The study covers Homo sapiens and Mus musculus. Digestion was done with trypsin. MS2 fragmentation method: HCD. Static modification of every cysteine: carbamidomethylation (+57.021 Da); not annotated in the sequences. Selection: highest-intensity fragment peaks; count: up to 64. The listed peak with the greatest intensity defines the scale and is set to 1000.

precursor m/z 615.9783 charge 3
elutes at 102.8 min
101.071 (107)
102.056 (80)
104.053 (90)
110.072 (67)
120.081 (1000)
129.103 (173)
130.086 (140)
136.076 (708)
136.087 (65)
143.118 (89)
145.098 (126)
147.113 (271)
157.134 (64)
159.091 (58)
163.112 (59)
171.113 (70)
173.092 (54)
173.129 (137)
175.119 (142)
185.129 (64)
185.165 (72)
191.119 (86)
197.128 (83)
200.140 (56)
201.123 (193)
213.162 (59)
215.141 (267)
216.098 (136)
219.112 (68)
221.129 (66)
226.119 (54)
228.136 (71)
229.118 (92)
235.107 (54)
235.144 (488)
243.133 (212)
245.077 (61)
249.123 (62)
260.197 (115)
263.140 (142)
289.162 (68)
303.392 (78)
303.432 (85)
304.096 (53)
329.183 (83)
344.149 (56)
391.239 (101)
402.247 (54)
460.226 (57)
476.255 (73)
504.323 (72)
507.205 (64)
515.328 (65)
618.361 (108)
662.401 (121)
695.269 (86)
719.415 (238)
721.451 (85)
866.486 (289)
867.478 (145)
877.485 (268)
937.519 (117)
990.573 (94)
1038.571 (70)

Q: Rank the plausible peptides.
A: YVEDMGLTAFTNLMIK
Conf.: confident

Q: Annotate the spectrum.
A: 120.081 -> immonium F; 136.076 -> immonium Y; 235.144 -> a2; 866.486 -> y7; 147.113 -> y1; 215.141 -> internal LT; 719.415 -> y6; 201.123 -> internal VE-CO; 129.103 -> y1-H2O; 263.140 -> b2; 130.086 -> y1-NH3; 216.098 -> internal TN; 145.098 -> internal TA-CO; 937.519 -> y8; 260.197 -> y2; 618.361 -> y5; 391.239 -> y3; 229.118 -> internal VE; 104.053 -> immonium M; 143.118 -> internal GL-CO; 191.119 -> internal AF-CO; 695.269 -> b6; 197.128 -> internal LT-H2O; 329.183 -> internal TNL; 102.056 -> immonium E; 476.255 -> internal FTNL; 504.323 -> y4; 228.136 -> internal NL; 171.113 -> internal GL; 1038.571 -> y9; 219.112 -> internal AF; 221.129 -> internal FT-CO; 507.205 -> b4; 249.123 -> internal FT; 245.077 -> internal ED; 460.226 -> internal TNLM; 344.149 -> internal VED; 200.140 -> internal NL-CO; 173.092 -> internal TA; 304.096 -> internal DMG

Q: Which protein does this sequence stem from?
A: Murinoglobulin-1 (Mug1, P28665, Mus musculus), residues 660 to 675.

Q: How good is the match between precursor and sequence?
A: The calculated value is m/z 615.9757, and the resulting error is +4.2 ppm.

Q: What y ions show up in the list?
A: y1, y2, y3, y4, y5, y6, y7, y8 and y9.